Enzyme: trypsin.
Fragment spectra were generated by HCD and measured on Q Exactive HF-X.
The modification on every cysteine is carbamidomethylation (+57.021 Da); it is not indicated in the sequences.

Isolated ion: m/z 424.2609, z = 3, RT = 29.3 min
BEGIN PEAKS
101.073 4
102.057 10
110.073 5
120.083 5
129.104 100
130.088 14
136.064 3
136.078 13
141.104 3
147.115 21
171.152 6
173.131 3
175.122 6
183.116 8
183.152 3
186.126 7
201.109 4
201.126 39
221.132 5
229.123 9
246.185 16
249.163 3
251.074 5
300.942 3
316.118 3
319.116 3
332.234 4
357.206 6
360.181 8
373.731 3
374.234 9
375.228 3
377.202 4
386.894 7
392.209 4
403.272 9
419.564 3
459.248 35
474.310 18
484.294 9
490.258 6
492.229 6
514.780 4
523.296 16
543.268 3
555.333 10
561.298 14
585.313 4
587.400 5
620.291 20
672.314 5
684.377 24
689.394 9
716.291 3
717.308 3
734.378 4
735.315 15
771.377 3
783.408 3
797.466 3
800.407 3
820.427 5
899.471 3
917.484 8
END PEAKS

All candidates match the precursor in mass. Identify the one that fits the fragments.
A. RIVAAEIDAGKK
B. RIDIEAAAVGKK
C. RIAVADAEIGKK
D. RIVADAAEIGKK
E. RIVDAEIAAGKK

Candidate E: RIVDAEIAAGKK.

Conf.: 99%
Identified fragments: 102.057 (imm E); 129.104 (y1-H2O); 130.088 (y1-NH3); 147.115 (y1); 332.234 (y3); 403.272 (y4); 474.310 (y5); 484.294 (b4); 555.333 (b5); 587.400 (y6); 684.377 (b6); 797.466 (b7)
Probable second peptide in the scan: DLKPMKADEVK [z=3] - 229.123 (b2); 246.185 (y2); 375.228 (y3); 490.258 (y4); 561.298 (y5); 585.313 (b5); 689.394 (y6); 917.484 (y8)